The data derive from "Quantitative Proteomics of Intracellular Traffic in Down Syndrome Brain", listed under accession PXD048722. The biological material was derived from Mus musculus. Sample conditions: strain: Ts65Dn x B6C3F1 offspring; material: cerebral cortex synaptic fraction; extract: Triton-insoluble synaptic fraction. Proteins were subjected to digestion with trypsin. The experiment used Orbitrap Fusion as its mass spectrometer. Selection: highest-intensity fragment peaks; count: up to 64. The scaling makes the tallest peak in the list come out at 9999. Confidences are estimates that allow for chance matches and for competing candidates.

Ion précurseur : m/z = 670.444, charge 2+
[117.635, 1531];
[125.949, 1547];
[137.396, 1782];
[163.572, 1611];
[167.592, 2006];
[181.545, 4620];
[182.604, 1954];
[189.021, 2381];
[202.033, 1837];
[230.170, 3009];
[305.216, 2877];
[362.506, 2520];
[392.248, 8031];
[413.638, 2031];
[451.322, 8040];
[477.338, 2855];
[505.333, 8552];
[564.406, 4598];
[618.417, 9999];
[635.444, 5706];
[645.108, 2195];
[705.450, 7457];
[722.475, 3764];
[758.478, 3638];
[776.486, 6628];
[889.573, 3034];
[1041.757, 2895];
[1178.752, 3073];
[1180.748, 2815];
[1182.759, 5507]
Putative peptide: [TMTpro]-SLISALK[TMTpro] (confidence 0.98)
Modified residues: a TMTpro tag on the N-terminus and a TMTpro tag on K7
Matched intensity: 63%
Bonds covered: 6 of 6
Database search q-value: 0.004
Order not fixed by the main ion series: none
Ion assignments: 305.216 cleaved tag; 392.248 b1; 451.322 y1; 477.338 a2; 505.333 b2; 564.406 y2; 618.417 b3; 635.444 y3; 705.450 b4; 722.475 y4; 758.478 b5-H2O; 776.486 b5; 889.573 b6